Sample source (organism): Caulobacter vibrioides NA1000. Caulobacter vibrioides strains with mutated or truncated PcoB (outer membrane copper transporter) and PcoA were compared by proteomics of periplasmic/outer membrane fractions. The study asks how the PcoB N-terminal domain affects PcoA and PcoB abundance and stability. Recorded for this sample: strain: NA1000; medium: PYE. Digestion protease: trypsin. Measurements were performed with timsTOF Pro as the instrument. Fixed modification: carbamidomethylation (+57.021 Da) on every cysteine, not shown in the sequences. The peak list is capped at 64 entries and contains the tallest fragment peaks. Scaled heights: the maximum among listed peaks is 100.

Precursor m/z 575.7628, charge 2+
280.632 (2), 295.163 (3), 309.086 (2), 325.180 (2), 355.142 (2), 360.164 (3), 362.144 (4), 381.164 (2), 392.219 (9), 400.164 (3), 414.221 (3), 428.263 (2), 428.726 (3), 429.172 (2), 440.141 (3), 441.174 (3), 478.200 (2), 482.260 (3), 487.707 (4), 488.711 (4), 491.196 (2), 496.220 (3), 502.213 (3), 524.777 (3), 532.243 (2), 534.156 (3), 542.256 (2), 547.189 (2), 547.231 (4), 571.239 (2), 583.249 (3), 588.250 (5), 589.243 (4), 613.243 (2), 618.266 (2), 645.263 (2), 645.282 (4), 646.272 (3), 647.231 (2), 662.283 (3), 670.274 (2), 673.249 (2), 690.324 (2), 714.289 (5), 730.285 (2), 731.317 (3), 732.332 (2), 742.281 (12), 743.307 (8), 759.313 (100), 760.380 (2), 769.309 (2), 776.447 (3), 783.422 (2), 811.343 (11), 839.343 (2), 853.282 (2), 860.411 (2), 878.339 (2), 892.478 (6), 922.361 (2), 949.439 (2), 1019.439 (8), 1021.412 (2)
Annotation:
* 295.163 = y2 +YL
* 392.219 = y3 +P
* 588.250 = b5
* 645.263 = b6 +G
* 759.313 = b7 +N
* 1019.439 = b9 +PY
* 742.281 = b7-17
* 839.343 = b8-17
* 731.317 = a7
* 400.164 = internal PMGN
Shortlist: {"FPDPMGNPYL": 0.95}
Modifications: none; Molecular formula: C54H75N11O15S; Precursor error: -4.7 ppm; Explained intensity: 49%; Cleavages seen: 5 of 9; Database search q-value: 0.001; Species: Caulobacter vibrioides; Cleavage: one end was not made by the enzyme